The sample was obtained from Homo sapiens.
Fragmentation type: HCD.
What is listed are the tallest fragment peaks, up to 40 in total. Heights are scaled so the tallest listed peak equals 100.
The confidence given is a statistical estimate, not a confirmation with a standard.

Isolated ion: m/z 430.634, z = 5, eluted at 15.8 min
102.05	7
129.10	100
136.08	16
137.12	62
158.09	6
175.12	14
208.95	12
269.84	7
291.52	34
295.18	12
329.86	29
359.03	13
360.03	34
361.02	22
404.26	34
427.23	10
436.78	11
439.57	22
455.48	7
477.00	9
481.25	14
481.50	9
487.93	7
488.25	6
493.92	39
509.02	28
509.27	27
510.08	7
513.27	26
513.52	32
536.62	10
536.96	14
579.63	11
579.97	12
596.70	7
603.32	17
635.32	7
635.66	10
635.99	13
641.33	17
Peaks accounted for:
y1 +R: 175.12
y6++: 436.78
y6+++: 291.52
y7+++ +D: 329.86
y10+++ +AEE: 439.57
y11+++ +Y: 493.92
y12+++ +K: 536.62
y13+++ +E: 579.63
y14+++ +A: 603.32
y15+++ +N: 641.33
y1-NH3: 158.09
immonium E: 102.05
immonium Y: 136.08
y12+++ iso1: 536.96
y13+++ iso1: 579.97
Suggested sequence: VKNAEKYAEEDRRKKER - very high
PTMs: none
Theoretical neutral mass: 2148.1400 Da
Precursor neutral mass: 2148.134 Da
Order not shown by the fragments: V1-K2, A8-E10, R12-E16